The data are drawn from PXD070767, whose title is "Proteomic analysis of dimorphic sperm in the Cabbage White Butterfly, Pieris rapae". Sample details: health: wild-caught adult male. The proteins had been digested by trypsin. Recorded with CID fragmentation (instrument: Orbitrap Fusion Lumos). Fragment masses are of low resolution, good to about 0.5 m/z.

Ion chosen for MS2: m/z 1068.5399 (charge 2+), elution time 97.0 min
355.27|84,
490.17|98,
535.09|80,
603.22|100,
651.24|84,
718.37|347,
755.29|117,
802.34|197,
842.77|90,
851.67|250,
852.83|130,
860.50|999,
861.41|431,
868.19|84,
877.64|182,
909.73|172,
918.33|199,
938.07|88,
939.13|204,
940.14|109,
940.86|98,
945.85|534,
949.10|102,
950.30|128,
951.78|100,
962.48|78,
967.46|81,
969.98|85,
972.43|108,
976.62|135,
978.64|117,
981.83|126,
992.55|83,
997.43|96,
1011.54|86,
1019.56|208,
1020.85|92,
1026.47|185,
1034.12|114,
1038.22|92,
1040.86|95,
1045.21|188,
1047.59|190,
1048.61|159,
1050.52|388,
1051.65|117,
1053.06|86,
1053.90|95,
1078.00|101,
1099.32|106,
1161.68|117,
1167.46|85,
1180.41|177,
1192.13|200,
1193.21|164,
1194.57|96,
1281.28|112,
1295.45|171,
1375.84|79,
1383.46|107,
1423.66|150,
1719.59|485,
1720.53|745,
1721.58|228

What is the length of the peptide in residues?
18 amino acid residues.

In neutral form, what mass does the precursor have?
The neutral mass is 2135.065 Da, from (m/z − 1.00728) × 2.

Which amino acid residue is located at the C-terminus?
Arginine (R)

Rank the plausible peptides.
IFGVPAQETFQTVDLWER
Confidence in the match: 0.99

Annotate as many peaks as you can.
860.50  y14^2+
1719.59  y14
718.37  y5
918.33  y7
1423.66  y11
603.22  y4
490.17  y3

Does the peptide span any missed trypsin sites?
There are none.

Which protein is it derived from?
Transgelin (PIBRA_LOCUS916, A0A9P0SQD0, Pieris brassicae), residues 99 to 116 (other genes whose proteins hold it: 1).

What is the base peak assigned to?
It is y14^2+ at m/z 860.50: the last 14 residues (PAQETFQTVDLWER), charge 2+.

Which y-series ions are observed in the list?
y3, y4, y5, y7, y11 and y14.